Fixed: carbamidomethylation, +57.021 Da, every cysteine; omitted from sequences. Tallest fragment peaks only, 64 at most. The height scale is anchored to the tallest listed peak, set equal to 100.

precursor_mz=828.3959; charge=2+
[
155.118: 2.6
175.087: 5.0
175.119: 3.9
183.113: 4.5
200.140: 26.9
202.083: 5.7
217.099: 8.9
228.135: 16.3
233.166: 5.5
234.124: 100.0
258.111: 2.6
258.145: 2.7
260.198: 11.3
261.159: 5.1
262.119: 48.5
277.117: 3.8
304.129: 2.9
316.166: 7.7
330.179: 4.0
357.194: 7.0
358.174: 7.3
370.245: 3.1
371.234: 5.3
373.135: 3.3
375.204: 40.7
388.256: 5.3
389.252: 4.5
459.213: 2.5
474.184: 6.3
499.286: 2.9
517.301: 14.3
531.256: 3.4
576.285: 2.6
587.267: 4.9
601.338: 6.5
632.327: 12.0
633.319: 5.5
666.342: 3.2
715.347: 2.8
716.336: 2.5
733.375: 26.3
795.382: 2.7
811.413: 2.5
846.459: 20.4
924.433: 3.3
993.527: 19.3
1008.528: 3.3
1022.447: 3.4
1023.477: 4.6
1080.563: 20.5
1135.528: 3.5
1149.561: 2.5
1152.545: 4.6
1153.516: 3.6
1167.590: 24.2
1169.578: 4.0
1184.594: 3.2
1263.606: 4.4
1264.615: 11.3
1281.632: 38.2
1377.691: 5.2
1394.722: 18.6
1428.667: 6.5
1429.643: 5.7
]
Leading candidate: NIFEEVEEKFDEK (very strong)
Formula: C74H110N16O27; Mass error: +2.8 ppm; Bonds covered: 5 of 12
Explained peaks: a2 = 200.14, b2 = 228.14, y2-H2O = 258.15, b3-H2O = 357.19, b3-NH3 = 358.17, b3 = 375.20, y5 = 666.34, y7 = 924.43, y9-NH3 = 1135.53, y9 = 1152.55, y11 = 1428.67
Likely interfering peptide: NFLNSSFLTDEQIK, 2+, precursor 828.42. Ions: y2 = 260.20, b2 = 262.12, y3 = 388.26, y4 = 517.30, y5 = 632.33, y6 = 733.38, y7 = 846.46, y8 = 993.53, y9 = 1080.56, y10 = 1167.59, y11 = 1281.63, y12 = 1394.72

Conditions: Conditions of this sample: organism: Plasmodium falciparum; strain: NF54; extract: streptavidin pull-down of biotinylated proteins; method: nanoLC-MS/MS Orbitrap Exploris 480 DDA positive mode. Digestion enzyme: trypsin. Precursor fragmentation: HCD.